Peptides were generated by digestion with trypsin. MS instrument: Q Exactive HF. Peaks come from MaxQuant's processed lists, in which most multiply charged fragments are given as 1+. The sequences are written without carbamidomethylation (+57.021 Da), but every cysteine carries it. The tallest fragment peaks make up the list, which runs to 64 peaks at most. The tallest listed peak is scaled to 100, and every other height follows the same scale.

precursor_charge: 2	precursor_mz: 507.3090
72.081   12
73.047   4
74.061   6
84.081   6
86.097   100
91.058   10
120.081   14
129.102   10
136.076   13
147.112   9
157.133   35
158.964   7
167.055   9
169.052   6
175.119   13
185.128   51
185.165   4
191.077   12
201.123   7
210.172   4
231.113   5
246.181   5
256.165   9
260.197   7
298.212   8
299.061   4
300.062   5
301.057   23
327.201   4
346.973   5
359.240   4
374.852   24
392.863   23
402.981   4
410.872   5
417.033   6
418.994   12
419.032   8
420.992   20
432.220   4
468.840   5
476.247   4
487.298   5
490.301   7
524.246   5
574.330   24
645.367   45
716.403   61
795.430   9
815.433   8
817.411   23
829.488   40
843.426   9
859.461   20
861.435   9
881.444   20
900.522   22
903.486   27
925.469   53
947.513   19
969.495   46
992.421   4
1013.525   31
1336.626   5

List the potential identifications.
LALYHVLGK (probable)

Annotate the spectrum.
Imm-V at 72.081 | Imm-K-NH3 at 84.081 | Imm-L/I at 86.097 | y1-H2O at 129.102 | Imm-Y at 136.076 | y1 at 147.112 | a2 at 157.133 | b2 at 185.128 | b3 at 298.212 | y6 at 716.403 | y7 at 829.488 | y8 at 900.522

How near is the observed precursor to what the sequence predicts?
theoretical_mz=507.3108; error=-3.5 ppm.

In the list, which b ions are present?
b2 and b3.

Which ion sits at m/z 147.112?
The signal at m/z 147.112 corresponds to y1, namely the last residue (K), charge 1+.